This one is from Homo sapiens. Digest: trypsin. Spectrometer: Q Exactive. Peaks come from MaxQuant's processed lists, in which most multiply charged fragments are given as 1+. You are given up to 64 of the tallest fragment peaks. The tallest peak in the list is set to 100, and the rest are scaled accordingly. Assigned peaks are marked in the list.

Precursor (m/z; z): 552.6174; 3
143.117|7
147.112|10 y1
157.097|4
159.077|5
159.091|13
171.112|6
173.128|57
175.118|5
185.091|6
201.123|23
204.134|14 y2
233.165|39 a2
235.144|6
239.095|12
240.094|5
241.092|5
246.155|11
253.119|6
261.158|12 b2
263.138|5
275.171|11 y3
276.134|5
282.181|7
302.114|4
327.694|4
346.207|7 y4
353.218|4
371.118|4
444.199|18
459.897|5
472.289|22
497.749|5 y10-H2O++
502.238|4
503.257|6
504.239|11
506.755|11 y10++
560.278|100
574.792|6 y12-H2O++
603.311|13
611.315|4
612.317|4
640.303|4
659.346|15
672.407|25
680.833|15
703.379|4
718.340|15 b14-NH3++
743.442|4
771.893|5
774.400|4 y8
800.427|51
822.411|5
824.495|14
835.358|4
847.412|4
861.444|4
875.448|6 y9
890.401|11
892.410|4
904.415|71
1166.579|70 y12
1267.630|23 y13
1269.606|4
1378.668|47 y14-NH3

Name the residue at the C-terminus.
The residue is lysine (K).

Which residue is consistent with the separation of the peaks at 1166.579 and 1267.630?
Spacing 101.051 -> threonine (T), residue mass 101.048.

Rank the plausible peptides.
1. LFQTPGHTEEAVAAGK - very high, 99%

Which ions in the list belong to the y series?
y1, y2, y3, y4, y8, y9, y10, y12 and y13.

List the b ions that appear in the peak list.
b2.

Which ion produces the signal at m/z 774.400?
That peak, m/z 774.400, is y8: the last 8 residues (EEAVAAGK), charge 1+.

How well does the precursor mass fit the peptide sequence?
The theoretical m/z is 552.6178, which gives an error of -0.7 ppm.